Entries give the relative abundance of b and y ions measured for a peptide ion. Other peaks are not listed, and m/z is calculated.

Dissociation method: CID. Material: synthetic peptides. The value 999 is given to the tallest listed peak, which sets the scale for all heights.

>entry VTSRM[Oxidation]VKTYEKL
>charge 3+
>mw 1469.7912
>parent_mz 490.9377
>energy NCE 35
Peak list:
	201.12  119 b2
	260.20  51 y2
	327.18  17 y5++
	389.24  68 y3
	391.23  34 y6++
	409.73  34 b7++
	440.76  51 y7++
	444.26  85 b4
	460.26  152 b8++
	541.79  34 b9++
	552.30  51 y4
	591.29  51 b5
	592.33  68 y9++
	606.31  390 b10++
	635.84  169 y10++
	653.35  203 y5
	670.36  999 b11++
	686.37  203 y11++
	690.36  169 b6
	781.45  169 y6
	818.46  51 b7

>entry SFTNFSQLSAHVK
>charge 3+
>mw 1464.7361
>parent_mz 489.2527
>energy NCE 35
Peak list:
	235.11  160 b2
	271.16  10 y5++
	327.70  30 y6++
	336.16  20 b3
	383.24  10 y3
	435.25  30 y8++
	454.28  80 y4
	508.78  40 y9++
	541.31  90 y5
	565.80  120 y10++
	616.33  999 y11++
	654.39  60 y6
	689.86  20 y12++
	812.36  10 b7

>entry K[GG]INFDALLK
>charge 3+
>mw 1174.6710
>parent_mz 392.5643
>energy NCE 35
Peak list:
	147.11  110 y1
	178.62  80 b2++
	187.14  50 y3++
	222.66  100 y4++
	235.64  230 b3++
	260.20  380 y2
	280.18  90 y5++
	309.17  100 b4++
	353.71  330 y6++
	356.23  579 b2
	366.69  999 b5++
	373.28  639 y3
	402.21  240 b6++
	410.73  709 y7++
	444.32  749 y4
	458.75  160 b7++
	467.27  40 y8++
	470.27  220 b3
	515.29  90 b8++
	559.34  370 y5
	617.34  80 b4
	706.41  340 y6
	732.37  40 b5
	803.40  50 b6
	820.46  80 y7

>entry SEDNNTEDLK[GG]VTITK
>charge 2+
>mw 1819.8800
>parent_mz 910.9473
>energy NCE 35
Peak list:
	332.11  30 b3
	361.24  170 y3
	446.15  50 b4
	458.79  10 y7++
	462.29  819 y4
	560.19  110 b5
	561.36  599 y5
	580.83  10 y9++
	630.77  10 b10++
	631.35  30 y10++
	661.24  80 b6
	680.30  20 b11++
	688.38  100 y11++
	730.83  20 b12++
	745.40  410 y12++
	787.37  30 b13++
	790.28  40 b7
	802.91  330 y13++
	803.50  999 y6
	867.43  110 y14++
	916.58  120 y7
	1018.40  130 b9
	1031.61  470 y8
	1160.65  460 y9
	1260.53  210 b10
	1261.70  490 y10
	1359.60  330 b11
	1375.74  130 y11
	1460.65  90 b12
	1489.79  10 y12
	1573.73  170 b13
	1604.81  30 y13
	1674.78  50 b14

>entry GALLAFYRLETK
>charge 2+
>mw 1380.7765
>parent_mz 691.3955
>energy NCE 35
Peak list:
	242.15  150 b3
	248.16  240 y2
	355.23  70 b4
	377.20  30 y3
	426.27  80 b5
	446.76  10 b8++
	478.76  20 y7++
	490.29  70 y4
	503.30  20 b9++
	514.28  110 y8++
	570.82  330 y9++
	573.34  80 b6
	618.34  60 b11++
	627.37  320 y10++
	646.39  160 y5
	662.88  40 y11++
	736.40  20 b7
	809.45  360 y6
	892.50  150 b8
	956.52  659 y7
	1005.59  110 b9
	1027.56  659 y8
	1134.63  999 b10
	1140.64  170 y9
	1235.68  230 b11
	1253.73  60 y10

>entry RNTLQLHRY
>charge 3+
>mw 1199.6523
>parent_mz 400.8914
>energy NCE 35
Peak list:
	136.08  120 b2++
	182.08  90 y1
	186.60  50 b3++
	238.12  290 y3++
	243.15  140 b4++
	271.15  110 b2
	294.67  300 y4++
	307.17  110 b5++
	338.18  210 y2
	358.70  100 y5++
	363.72  30 b6++
	372.20  829 b3
	415.24  20 y6++
	432.25  60 b7++
	465.76  10 y7++
	475.24  999 y3
	485.28  759 b4
	510.30  120 b8++
	522.78  30 y8++
	588.33  839 y4
	613.34  529 b5
	716.38  350 y5
	726.43  110 b6

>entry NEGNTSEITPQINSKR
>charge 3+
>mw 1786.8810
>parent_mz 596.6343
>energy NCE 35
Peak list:
	244.09  60 b2
	301.11  10 b3
	415.16  20 b4
	421.75  50 y7++
	472.27  30 y8++
	504.29  10 y4
	516.20  20 b5
	528.81  50 y9++
	636.85  140 y11++
	687.37  110 y12++
	744.39  70 y13++
	745.43  40 y6
	772.90  999 y14++
	837.43  50 y15++
	842.48  270 y7

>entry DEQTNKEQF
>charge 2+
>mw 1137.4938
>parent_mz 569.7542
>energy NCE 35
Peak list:
	166.09  50 y1
	245.08  60 b2
	276.14  90 y4++
	294.14  80 y2
	358.66  20 b6++
	373.14  80 b3
	423.19  160 y3
	447.72  150 y7++
	474.18  120 b4
	487.21  999 b8++
	512.24  30 y8++
	551.28  250 y4
	588.23  90 b5
	665.33  80 y5
	716.32  100 b6
	766.37  120 y6
	845.36  270 b7
	894.43  90 y7
	973.42  280 b8

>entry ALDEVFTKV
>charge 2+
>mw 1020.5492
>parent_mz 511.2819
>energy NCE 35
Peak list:
	185.13  180 b2
	246.18  150 y2
	247.65  20 y4++
	300.16  110 b3
	347.23  150 y3
	419.22  20 y7++
	429.20  230 b4
	452.74  569 b8++
	475.76  140 y8++
	494.30  430 y4
	528.27  999 b5
	593.37  170 y5
	675.33  280 b6
	722.41  150 y6
	776.38  529 b7
	837.44  829 y7
	904.48  749 b8